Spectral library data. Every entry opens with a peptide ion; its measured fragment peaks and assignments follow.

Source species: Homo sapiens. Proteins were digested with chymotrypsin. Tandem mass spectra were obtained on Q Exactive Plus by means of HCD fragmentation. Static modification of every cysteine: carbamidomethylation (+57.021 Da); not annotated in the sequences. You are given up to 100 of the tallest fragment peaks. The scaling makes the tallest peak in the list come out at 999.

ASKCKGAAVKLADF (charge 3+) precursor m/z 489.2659
101.07;85 (int GA-28)
102.06;42
104.05;112
110.07;152
113.07;52
120.08;666 (immonium F)
129.07;43 (int GA)
129.10;999
131.08;166 (a2)
132.10;63
136.08;148
143.12;44
155.12;38
159.08;143 (b2)
165.06;48
166.09;600 (y1)
173.13;58
182.08;73
187.07;40 (int AD)
187.14;45
188.07;51
189.07;35
201.12;41
207.11;43
210.03;68
216.13;115 (int SK)
228.17;38 (int VK)
235.11;40
246.08;40
263.10;42 (y2-18)
269.16;34 (b3-18)
279.13;79
281.11;210 (y2)
289.13;136 (int KC)
300.16;43 (int LAD)
307.66;48 (b6-18^2)
316.66;56 (b6^2)
333.17;40
338.18;83
341.68;48
352.18;78 (b7^2)
365.17;37
373.68;66
377.22;49
386.18;57
386.56;38
410.56;44
412.29;45 (int AVKL)
423.23;40
426.23;37
428.25;100 (int KLAD)
434.24;112
436.57;36 (y12^3)
437.24;37 (b9^2)
440.24;59
447.20;57 (b4)
465.59;170 (y13^3)
473.93;52
475.76;53
483.26;37 (precursor-18^3)
483.33;36
483.60;43 (precursor-17^3)
501.28;53 (b10^2)
504.26;43 (int SKCK)
514.30;35
540.35;40
543.82;44
545.28;52
548.82;66 (b11-18^2)
557.82;121 (b11^2)
558.33;49
571.82;67
575.30;48 (b5)
580.32;42
587.29;34
590.31;117 (y11^2)
593.33;215 (y5)
594.33;100
598.35;84
599.33;61
615.34;111
616.33;57
632.32;77 (b6)
650.85;120 (b13^2)
654.36;134 (y12^2)
659.86;46
665.34;41
692.40;95 (y6)
697.87;151 (y13^2)
703.36;74 (b7)
715.39;42
726.42;48
735.38;37
746.36;108
759.44;35
763.43;78 (y7)
774.39;48 (b8)
846.41;77
873.46;87 (b9)
891.49;66 (y9)
How sure: 99%

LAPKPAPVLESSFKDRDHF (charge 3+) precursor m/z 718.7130
101.07;46
104.05;46
110.07;61 (immonium H)
120.08;223 (immonium F)
129.10;846
129.11;23 (immonium R)
136.08;100
141.10;74 (int AP-28)
156.08;26
157.13;121 (a2)
165.05;29
166.09;144 (y1)
169.10;80 (int AP)
169.13;32
177.10;26
178.05;101
182.08;80
185.13;86 (b2)
197.13;42 (b4-17^2)
200.10;42
200.14;48
210.02;222
212.02;27
215.14;23 (int LE-28)
223.11;51
226.15;589 (int PK)
229.09;33
243.13;27 (int LE)
297.19;43 (int APK)
303.15;72 (y2)
313.12;32
325.19;35
365.22;49 (int PAPV)
394.24;24 (int APKP)
462.76;35
497.28;25
497.78;36
498.28;38
512.32;27
513.32;34
562.30;33
569.77;36 (y9^2)
574.27;58 (y4)
582.29;38
607.34;33 (int PAPVLE)
624.99;45 (y16^3)
627.32;27
657.35;89
657.68;118
661.83;40
663.68;33
669.68;37
681.02;48 (y18^3)
689.29;36 (y5)
690.83;28 (y11^2)
694.37;24
704.35;26
706.36;65
709.35;39
712.70;37 (precursor-18^3)
721.87;24
740.39;24
742.88;27
772.40;35
774.48;38 (b8)
776.39;25
779.88;49 (y13-18^2)
788.89;306 (y13^2)
793.73;23
795.45;29
799.40;84
814.41;24
817.39;58 (y6)
824.41;74 (y14^2)
827.43;23
827.73;34
843.43;25
849.75;47
863.93;128 (y15-18^2)
864.92;39
872.93;999 (y15^2)
923.50;31
928.48;27 (y16-17^2)
936.97;64 (y16^2)
946.45;41 (y7-18)
958.46;24
964.46;37 (y7)
977.00;28 (y17-17^2)
984.55;29
985.51;103 (y17^2)
994.55;28
995.54;39
1051.48;45 (y8)
1122.60;47
1123.60;65
1138.52;73 (y9)
1267.55;44 (y10)
1380.62;36 (y11)
1442.68;37
1576.75;30 (y13)
How sure: 99%